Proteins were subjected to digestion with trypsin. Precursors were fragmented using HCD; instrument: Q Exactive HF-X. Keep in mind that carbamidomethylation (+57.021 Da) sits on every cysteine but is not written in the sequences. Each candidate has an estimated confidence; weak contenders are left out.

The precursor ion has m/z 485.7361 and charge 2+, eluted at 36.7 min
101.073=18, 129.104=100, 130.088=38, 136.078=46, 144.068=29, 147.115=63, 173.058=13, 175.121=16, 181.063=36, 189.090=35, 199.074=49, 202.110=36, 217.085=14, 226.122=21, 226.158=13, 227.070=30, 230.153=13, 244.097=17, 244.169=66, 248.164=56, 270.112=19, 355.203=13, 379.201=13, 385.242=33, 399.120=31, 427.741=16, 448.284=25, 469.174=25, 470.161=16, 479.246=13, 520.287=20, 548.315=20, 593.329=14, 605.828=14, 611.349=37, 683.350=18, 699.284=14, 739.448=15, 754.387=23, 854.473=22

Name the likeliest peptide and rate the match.
* DTAYFEPK (99%)

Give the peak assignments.
- y1, 147.115
- y2, 244.169
- y4, 520.287
- y5, 683.350
- y6, 754.387
- b2, 217.085
- y1-18, 129.104
- y1-17, 130.088
- y2-18, 226.158
- y3-18, 355.203
- b2-18, 199.074
- b3-18, 270.112
- a2, 189.090
- immonium Y, 136.078

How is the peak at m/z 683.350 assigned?
The peak at m/z 683.350 belongs to y5, i.e. the last 5 residues (YFEPK), charge 1+.

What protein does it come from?
MBL fold metallo-hydrolase (MX635_13610, A0AAW8RCD9, Carnobacterium divergens), residues 188 to 195; the same sequence is also encoded elsewhere (other genes: 1).

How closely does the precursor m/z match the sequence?
Error +13.7 ppm vs. calculated m/z 485.7295.

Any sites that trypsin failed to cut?
No.